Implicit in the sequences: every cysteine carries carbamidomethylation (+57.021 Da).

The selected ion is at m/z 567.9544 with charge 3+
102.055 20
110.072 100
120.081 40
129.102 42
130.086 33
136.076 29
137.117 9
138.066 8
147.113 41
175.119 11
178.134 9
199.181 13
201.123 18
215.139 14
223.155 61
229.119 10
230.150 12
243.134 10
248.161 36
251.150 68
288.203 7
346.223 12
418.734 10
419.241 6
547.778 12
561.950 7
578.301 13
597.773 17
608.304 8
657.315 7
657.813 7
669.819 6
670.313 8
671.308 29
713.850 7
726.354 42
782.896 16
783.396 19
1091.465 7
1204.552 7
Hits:
* HLLEDEEGRDFITK [confident, 99%]
Modifications: none; Elemental formula: C74H116N20O26; Error: +2.6 ppm; Intensity explained: 78%; Cleavages seen: 8 of 13; Protein: Putative gamma-taxilin 2 (TXLNGY, Q9BZA5); Protein's organism: Homo sapiens; Measured neutral mass: 1700.841 Da
Identified fragments:
y1 147.113
y2 248.161
y7²⁺ 418.734
y9²⁺ 547.778
y12²⁺ 726.354
y13²⁺ 782.896
b2 251.150
b5 608.304
b10²⁺ 597.773
b11²⁺ 671.308
y1-H2O 129.102
y1-NH3 130.086
y2-H2O 230.150
b3-H2O 346.223
a2 223.155
prec-H2O³⁺ 561.950
int. IT 215.139
int. LE 243.134
E immonium 102.055
H immonium 110.072
F immonium 120.081
y13²⁺ iso1 783.396

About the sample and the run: The analysed material came from Homo sapiens. Proteome characterization of organ-confined prostate tumors and adjacent non-malignant prostate tissue from formalin-fixed paraffin-embedded radical prostatectomy specimens, quantified against a Super-SILAC spike-in standard. This part holds six samples, each fractionated into six strong anion exchange fractions. Conditions of this sample: material: prostate tissue, FFPE radical prostatectomy; method: Super-SILAC spike-in standard, Q Exactive; extract: whole cell protein extract, FASP digest, SAX fractionation. Digested with trypsin. The fragments were produced by HCD.